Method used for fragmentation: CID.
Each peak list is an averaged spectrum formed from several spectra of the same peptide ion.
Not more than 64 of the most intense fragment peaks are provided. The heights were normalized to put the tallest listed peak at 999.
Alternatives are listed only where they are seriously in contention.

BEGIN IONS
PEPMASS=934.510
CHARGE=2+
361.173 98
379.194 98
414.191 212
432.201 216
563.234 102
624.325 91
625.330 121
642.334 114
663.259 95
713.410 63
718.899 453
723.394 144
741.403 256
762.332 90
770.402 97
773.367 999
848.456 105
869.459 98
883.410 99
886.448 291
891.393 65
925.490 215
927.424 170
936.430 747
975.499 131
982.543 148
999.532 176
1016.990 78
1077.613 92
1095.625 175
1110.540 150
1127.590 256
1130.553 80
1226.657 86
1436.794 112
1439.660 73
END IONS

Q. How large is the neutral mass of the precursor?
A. 1867.005 Da, found by subtracting 1.00728 from the m/z and multiplying the difference by 2.

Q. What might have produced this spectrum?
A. TATGTPLVQLLPLSDGER (confidence 0.99)

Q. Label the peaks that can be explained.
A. 361.173 [y3+]; 563.234 [y5+]; 773.367 [y7+]; 886.448 [y8+]; 999.532 [y9+]; 1127.590 [y10+]; 1226.657 [y11+]; 1436.794 [y13+]; 718.899 [y13++]; 848.456 [y16++]; 432.201 [b5+]; 642.334 [b7+]; 741.403 [b8+]; 869.459 [b9+]; 982.543 [b10+]; 1095.625 [b11+]; 414.191 [b5-H2O+]; 624.325 [b7-H2O+]; 723.394 [b8-H2O+]; 1077.613 [b11-H2O+]; 713.410 [a8+]; 925.490 [parent-H2O++]

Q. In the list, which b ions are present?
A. b5, b7, b8, b9, b10 and b11.